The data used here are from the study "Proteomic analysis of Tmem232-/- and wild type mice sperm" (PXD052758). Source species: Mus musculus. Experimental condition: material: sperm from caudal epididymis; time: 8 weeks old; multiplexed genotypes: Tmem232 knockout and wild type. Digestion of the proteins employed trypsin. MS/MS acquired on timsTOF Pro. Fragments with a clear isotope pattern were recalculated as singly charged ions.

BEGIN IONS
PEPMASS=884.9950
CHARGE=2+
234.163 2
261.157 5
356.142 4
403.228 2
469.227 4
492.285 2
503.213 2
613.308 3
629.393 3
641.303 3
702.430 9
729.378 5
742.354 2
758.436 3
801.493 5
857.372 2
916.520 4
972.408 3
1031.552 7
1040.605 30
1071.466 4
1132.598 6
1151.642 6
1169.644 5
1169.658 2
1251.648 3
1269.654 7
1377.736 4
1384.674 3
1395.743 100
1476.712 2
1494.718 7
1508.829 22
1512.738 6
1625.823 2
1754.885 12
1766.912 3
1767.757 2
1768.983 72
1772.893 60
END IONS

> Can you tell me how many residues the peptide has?
A total of 15 residues.

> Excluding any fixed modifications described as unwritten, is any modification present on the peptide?
No modification to report.

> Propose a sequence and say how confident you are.
FLLPEEPGKELIVER (prob. 99%)

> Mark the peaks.
* 261.157 = b(2)
* 356.142 = int PEE
* 403.228 = y(3)
* 469.227 = int LPEE
* 629.393 = y(5)
* 729.378 = b(6)
* 758.436 = y(6)
* 1040.605 = y(9)
* 1151.642 = y(10)-H2O
* 1169.658 = y(10)
* 1377.736 = y(12)-H2O
* 1395.743 = y(12)
* 1508.829 = y(13)
* 1768.983 = parent

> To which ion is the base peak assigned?
The peak at m/z 1395.743 is the ion y(12), which here means the last 12 residues (PEEPGKELIVER), charge 1+.

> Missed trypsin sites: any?
1 skipped, after K9.

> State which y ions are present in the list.
y3, y5, y6, y9, y10, y12 and y13.

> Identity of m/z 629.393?
You are looking at y(5) at m/z 629.393, which corresponds to the last 5 residues (LIVER), charge 1+.